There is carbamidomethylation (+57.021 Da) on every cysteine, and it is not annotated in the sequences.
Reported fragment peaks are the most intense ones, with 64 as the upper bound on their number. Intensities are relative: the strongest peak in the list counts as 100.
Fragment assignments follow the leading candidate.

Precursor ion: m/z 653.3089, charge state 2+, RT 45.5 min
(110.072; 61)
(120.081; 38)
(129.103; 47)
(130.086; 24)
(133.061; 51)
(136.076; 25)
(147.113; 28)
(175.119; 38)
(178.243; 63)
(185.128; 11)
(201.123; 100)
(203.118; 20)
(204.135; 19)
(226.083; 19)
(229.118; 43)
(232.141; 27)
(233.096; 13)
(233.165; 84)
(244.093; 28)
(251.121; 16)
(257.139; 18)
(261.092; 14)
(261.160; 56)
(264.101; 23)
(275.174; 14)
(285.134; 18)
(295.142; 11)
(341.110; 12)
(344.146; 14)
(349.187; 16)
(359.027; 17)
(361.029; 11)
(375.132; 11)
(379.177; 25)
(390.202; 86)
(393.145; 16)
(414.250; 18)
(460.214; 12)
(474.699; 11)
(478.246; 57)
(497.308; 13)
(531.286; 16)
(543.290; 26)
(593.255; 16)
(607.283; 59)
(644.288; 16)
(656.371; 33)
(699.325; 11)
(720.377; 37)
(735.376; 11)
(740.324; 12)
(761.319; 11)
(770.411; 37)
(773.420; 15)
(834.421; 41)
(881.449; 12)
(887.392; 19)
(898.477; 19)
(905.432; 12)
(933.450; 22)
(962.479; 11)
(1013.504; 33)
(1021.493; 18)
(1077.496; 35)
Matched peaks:
201.12 → a2
607.28 → y5
478.25 → y4
229.12 → b2
834.42 → y7
175.12 → y1
720.38 → y6
1077.50 → y9
1013.50 → y9-CH4SO
656.37 → y6-CH4SO
232.14 → y2
543.29 → y5-CH4SO
379.18 → y3
898.48 → y8-CH4SO
414.25 → y4-CH4SO
344.15 → b3
699.33 → b6
962.48 → y8
295.14 → y5-H2O²⁺
Candidate peptides:
#1 DLDQNLEVM(+15.99)GR (99%)
Modified residues: oxidation on M9
Theoretical neutral mass: 1304.6031 Da
Precursor mass error: +0.1 ppm
Matched intensity: 37%
Bond coverage: 9 of 10
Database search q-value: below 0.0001
Precursor neutral mass: 1304.603 Da

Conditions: Source species: Moorella thermoacetica ATCC 39073. The sample: strain: ATCC 39073. Proteins were cut into peptides with trypsin. Fragmentation: HCD; instrument: Orbitrap Fusion Lumos.